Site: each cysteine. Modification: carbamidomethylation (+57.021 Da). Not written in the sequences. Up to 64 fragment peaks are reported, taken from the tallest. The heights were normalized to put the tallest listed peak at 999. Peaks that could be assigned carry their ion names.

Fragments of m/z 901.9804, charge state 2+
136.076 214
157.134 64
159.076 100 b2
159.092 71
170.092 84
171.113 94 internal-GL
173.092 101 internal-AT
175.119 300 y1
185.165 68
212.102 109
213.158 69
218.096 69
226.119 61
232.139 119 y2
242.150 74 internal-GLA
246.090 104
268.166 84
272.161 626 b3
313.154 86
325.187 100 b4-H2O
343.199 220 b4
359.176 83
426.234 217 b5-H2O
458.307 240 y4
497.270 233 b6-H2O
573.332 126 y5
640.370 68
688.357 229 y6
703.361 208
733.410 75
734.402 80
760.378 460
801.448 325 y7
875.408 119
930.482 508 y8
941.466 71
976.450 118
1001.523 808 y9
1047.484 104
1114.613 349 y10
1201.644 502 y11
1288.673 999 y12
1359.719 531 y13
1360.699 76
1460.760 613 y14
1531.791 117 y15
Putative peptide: TGLATASSLAEIDDLLGR
Chance of being right: 99%
Other possibilities: -
Calculated monoisotopic mass: 1801.9422 Da
Bond coverage: 15 of 17
Source protein: tRNA dihydrouridine synthase DusB (dusB, A0ACD4BAN1)

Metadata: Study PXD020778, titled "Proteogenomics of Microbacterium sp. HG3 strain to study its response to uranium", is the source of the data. Species: Microbacterium sp. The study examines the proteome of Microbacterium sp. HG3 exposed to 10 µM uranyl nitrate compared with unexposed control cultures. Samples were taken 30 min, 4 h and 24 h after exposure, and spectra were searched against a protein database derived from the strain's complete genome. The sample: strain: HG3. Proteolysis was carried out with trypsin. Spectrometer: Q Exactive HF.